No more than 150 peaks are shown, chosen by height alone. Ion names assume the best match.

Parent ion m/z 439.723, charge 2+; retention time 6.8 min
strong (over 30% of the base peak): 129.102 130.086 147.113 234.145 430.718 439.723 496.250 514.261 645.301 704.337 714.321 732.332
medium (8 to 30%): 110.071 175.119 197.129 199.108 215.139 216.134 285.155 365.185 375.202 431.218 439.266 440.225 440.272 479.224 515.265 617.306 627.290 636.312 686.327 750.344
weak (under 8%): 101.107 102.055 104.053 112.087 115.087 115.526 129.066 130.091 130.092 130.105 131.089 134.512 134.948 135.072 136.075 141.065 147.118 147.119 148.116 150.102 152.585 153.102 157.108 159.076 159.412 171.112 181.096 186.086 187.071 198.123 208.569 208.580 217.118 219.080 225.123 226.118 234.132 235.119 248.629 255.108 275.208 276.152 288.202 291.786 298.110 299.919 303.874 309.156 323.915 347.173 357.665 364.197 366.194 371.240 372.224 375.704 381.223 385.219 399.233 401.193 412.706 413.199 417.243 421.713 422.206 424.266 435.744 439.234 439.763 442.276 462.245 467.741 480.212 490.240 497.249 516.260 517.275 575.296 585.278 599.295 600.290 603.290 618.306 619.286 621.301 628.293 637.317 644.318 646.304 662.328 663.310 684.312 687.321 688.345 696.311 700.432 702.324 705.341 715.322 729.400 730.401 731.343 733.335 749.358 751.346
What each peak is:
101.107  K immonium
102.055  a1
104.053  M immonium
112.087  R-NH3 immonium
129.102  y1-H2O
130.086  y1-NH3
147.113  y1
148.116  y1 isotope
215.139  a2
216.134  y2-H2O
217.118  y2-NH3
219.080  int MS
225.123  b2-H2O
234.145  y2
248.629  b4-H2O++
347.173  y3-H2O
357.665  b6-H2O++
365.185  y3
366.194  y6-H2O++
371.240  a3
375.202  y6++
375.704  y6++ isotope
381.223  b3-H2O
385.219  int LRD
399.233  b3
430.718  prec-H2O++
431.218  prec-H2O++ isotope
439.723  prec++
440.225  prec++ isotope
480.212  y4
496.250  b4-H2O
497.249  b4-H2O isotope
514.261  b4
515.265  b4 isotope
516.260  int LRDM
617.306  a5
618.306  a5 isotope
619.286  y5-NH3
627.290  b5-H2O
628.293  b5-H2O isotope
636.312  y5
637.317  y5 isotope
645.301  b5
646.304  b5 isotope
704.337  a6
705.341  a6 isotope
714.321  b6-H2O
715.322  b6-H2O isotope
732.332  b6
733.335  b6 isotope
Likeliest peptide: ELRDMSK
Conf.: 0.99
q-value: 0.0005; Taxon: Homo sapiens; Precursor neutral mass: 877.431 Da

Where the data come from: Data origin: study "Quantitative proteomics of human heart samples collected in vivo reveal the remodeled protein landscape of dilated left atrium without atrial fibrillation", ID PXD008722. The sample material stems from Homo sapiens. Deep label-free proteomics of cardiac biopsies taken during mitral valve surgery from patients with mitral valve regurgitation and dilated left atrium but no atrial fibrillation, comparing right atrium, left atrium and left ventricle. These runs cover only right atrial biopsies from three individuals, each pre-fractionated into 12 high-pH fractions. Sample details: material: right atrium biopsy; clinical group: mitral valve regurgitation; fraction: 10. The protease here was trypsin. Acquisition: HCD on Q Exactive.